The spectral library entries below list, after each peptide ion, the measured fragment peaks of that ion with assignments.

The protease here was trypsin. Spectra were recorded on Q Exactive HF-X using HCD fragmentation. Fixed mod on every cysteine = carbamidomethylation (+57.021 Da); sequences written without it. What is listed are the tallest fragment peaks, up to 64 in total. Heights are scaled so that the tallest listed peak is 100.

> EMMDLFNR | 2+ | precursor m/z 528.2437
102.057 8 a1
104.055 66 M immonium
112.089 7 R-NH3 immonium
116.072 35
120.083 57 F immonium
129.104 17
130.088 6
136.078 19
143.084 21
147.115 10
157.136 11
158.095 6 y1-NH3
161.094 23
167.084 53
171.079 10
175.122 35 y1
185.095 49
185.131 8
187.147 8
189.090 18
199.110 11
201.126 10 internal-DL-CO
207.116 7
215.087 11
216.101 21
227.106 14
229.121 7 internal-DL
233.099 63 a2
243.083 8 b2-H2O
247.078 36 internal-MD
261.094 22 b2
270.112 8
272.139 11 y2-NH3
284.165 10
289.166 31 y2
300.944 13
327.219 7
329.186 6
374.126 19 b3-H2O
383.237 7
419.209 9 y3-NH3
436.236 79 y3
440.306 6
443.148 13
489.153 22 b4-H2O
490.305 7
539.265 17
549.322 78 y4
605.328 12
630.390 17
638.334 11
640.357 46
640.859 47
647.327 6 y5-NH3
664.351 100 y5
688.393 7
696.901 44
697.402 45
704.406 10
729.461 10
795.393 82 y6
842.545 9
908.494 10
935.483 12
Match probability: 0.99

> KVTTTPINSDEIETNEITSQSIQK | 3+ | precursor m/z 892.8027
102.057 7 E immonium
129.104 27 y1-H2O
130.088 9 y1-NH3
147.115 22 y1
175.122 6
183.152 5
185.131 5
215.142 7 internal-IT
216.101 13 internal-TN
228.174 6 b2
243.138 8 internal-EI
244.096 12 internal-NE
257.164 10 y2-H2O
258.148 16 y2-NH3
275.175 23 y2
300.934 10
325.191 7 internal-PIN
329.223 7 b3
345.146 15 internal-ETN
388.261 13 y3
430.275 6 b4
474.190 5 internal-ETNE
475.294 38 y4
495.299 9
513.308 13 b5-H2O
527.251 9 internal-PINSD
531.321 47 b5
593.810 10 b11++
603.357 14 y5
650.351 6 b12++
656.299 13 internal-PINSDE
690.388 40 y6
741.468 14 b7
742.462 5
756.389 6 b14-H2O++
765.395 5 b14++
769.385 9
774.410 7 y7-NH3
791.436 100 y7
825.463 14
828.412 12
849.414 6
855.517 8
869.425 5
874.460 6
877.940 7 b16-H2O++
883.910 5
886.948 19 b16++
898.435 8
904.523 56 y8
1033.567 23 y9
1057.559 11 b10
1065.535 5
1147.611 22 y10
1186.612 37 b11
1196.520 8
1231.640 7 y11-NH3
1242.564 5
1248.658 24 y11
1299.694 20 b12
1360.672 7 y12-NH3
1377.701 17 y12
1428.741 13 b13
1429.727 9
Match probability: 0.99

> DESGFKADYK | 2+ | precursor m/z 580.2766
102.057 5 E immonium
110.073 20
120.083 8 F immonium
129.104 60 y1-H2O
130.088 20 y1-NH3
136.078 23 Y immonium
145.099 15
147.115 34 y1
173.094 13
175.122 11
181.063 10
193.100 21
199.075 9
217.085 47 a2
223.158 7
230.117 21
245.081 33 b2
246.160 5
251.154 8
287.154 10
292.167 8 y2-H2O
300.944 5
301.189 9
304.182 8
310.180 100 y2
315.172 8 internal-KAD
332.113 5 b3
362.187 5
371.124 6 b4-H2O
380.199 5
422.144 22
451.251 6
457.257 5
458.239 23 y8++
459.221 16
480.231 8
496.247 10 y4
508.209 6 a5
513.757 6 y9-H2O++
519.262 7
522.761 6 y9++
536.209 5 b5
544.292 5
552.301 63
571.279 14
606.297 21
608.292 15
624.349 8 y5
633.303 7
645.378 9
717.333 9 b7-H2O
721.383 9
735.340 8 b7
769.361 6
771.414 5 y6
780.369 10
828.442 15 y7
831.443 46
832.465 10
850.369 50 b8
910.441 10
915.470 28 y8
939.430 6
987.540 14
Match probability: 0.99